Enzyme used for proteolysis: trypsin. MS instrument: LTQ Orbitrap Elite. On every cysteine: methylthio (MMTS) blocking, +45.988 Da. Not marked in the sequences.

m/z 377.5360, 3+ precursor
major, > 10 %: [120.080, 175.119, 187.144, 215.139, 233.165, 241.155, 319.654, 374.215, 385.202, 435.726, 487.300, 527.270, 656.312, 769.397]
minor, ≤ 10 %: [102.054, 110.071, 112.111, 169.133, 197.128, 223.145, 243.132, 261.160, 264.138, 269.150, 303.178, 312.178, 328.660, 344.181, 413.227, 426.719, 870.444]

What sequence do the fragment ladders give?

The precursor at m/z 377.5360, charge 3+, has a neutral mass of 1129.586 Da.

Beginning at water plus a proton (19.018), read the y ions from the C-terminus:
y1 175.119: +156.101 = R
y2 312.178: +137.059 = H
y3 413.227: +101.049 = T
y4 527.270: +114.043 = N
y5 656.312: +129.042 = E
y6 769.397: +113.085 = L/I
y7 870.444: +101.047 = T
Mass difference, last y ion to MH+: 260.15 = perhaps F + L/I (order unknown)

So far the sequence reads [260.15]TLENTHR, with masses in place of the unread parts. L is written for L/I.

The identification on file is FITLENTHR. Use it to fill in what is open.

FI weighs 260.152, for the gap of 260.15.
Total: 1129.588 Da calculated, 1129.586 Da from the precursor.

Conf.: 99%
Annotated peaks:
  102.054 imm. E
  110.071 imm. H
  120.080 imm. F
  175.119 y1
  187.144 int. IT-CO
  197.128 int. IT-H2O
  215.139 int. IT
  233.165 a2
  243.132 int. LE
  261.160 b2
  264.138 y4^2
  312.178 y2
  319.654 y5-H2O^2
  328.660 y5^2
  344.181 int. TLE
  385.202 y6^2
  413.227 y3
  426.719 y7-H2O^2
  435.726 y7^2
  527.270 y4
  656.312 y5
  769.397 y6
  870.444 y7